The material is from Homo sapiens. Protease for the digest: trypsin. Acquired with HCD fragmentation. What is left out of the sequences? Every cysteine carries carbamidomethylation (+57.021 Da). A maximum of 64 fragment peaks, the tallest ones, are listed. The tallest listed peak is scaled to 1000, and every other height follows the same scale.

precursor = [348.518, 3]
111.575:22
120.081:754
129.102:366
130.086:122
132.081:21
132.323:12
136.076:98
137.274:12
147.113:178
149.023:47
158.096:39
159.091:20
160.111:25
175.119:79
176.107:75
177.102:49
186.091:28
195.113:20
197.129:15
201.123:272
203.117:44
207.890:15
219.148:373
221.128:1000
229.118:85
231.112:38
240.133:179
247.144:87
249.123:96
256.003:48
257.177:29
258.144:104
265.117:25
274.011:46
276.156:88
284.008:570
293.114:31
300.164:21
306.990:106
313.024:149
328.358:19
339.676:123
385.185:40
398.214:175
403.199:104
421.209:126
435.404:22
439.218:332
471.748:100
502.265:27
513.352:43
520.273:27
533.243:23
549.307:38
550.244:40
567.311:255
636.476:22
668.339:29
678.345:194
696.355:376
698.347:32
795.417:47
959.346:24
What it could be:
  TFVEKYEK 0.99
Chemical formula: C49H74N10O15 | Theoretical neutral mass: 1042.5335 Da | Share of listed intensity explained: 72% | Bonds covered: 7 of 7 | Taxon: Homo sapiens | Neutral mass: 1042.532 Da | Stretches of unproven order: none
Peaks accounted for: 221.128 -> a2+ | 120.081 -> immonium F | 696.355 -> y5+ | 219.148 -> internal FV-CO | 129.102 -> y1-H2O+ | 439.218 -> y3+ | 201.123 -> internal VE-CO | 567.311 -> y4+ | 678.345 -> y5-H2O+ | 147.113 -> y1+ | 398.214 -> y6++ | 421.209 -> y3-H2O+ | 339.676 -> y5-H2O++ | 130.086 -> y1-NH3+ | 258.144 -> y2-H2O+ | 471.748 -> y7++ | 136.076 -> immonium Y | 249.123 -> b2+ | 276.156 -> y2+ | 247.144 -> internal FV | 229.118 -> internal VE | 795.417 -> y6+ | 231.112 -> b2-H2O+ | 549.307 -> y4-H2O+ | 293.114 -> internal YE | 520.273 -> internal VEKY | 265.117 -> internal YE-CO